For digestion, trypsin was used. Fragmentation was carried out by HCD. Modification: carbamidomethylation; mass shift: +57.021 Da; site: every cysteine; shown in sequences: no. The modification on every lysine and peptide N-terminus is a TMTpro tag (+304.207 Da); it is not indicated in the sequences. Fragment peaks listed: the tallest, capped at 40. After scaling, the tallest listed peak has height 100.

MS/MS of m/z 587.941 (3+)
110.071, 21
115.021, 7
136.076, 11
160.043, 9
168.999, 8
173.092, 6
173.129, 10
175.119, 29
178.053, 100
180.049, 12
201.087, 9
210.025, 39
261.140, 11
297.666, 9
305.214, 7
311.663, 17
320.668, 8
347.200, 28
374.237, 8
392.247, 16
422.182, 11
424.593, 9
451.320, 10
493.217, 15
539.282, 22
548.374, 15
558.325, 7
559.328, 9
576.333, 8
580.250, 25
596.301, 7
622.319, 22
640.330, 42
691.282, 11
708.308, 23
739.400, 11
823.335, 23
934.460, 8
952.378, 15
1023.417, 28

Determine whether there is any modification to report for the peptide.
Yes, the peptide is modified: oxidation on M2.

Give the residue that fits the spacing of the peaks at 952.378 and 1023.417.
The interval measures 71.039 and matches alanine (A), residue mass 71.037.

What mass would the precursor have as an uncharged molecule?
1760.801 Da = 3 × (m/z − 1.00728).

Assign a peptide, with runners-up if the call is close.
SM[+15.9949]TVAEDQSASCR
Match probability: 99%
Alternatives: none found

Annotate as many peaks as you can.
internal AE-CO at 173.092 | y1 at 175.119 | internal AE at 201.087 | intact tag at 305.214 | b1 at 392.247 | y3 at 422.182 | y4 at 493.217 | b2 at 539.282 | b3-CH4SO at 576.333 | y5 at 580.250 | b3-H2O at 622.319 | b3 at 640.330 | y6-NH3 at 691.282 | y6 at 708.308 | b4 at 739.400 | y7 at 823.335 | y8 at 952.378 | y9 at 1023.417

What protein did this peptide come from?
Isoform 4 of Microtubule-associated protein 4 (Map4, P27546-4, Mus musculus), residues 352 to 364 (other genes whose proteins hold it: 1).

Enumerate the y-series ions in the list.
y1, y3, y4, y5, y6, y7, y8 and y9.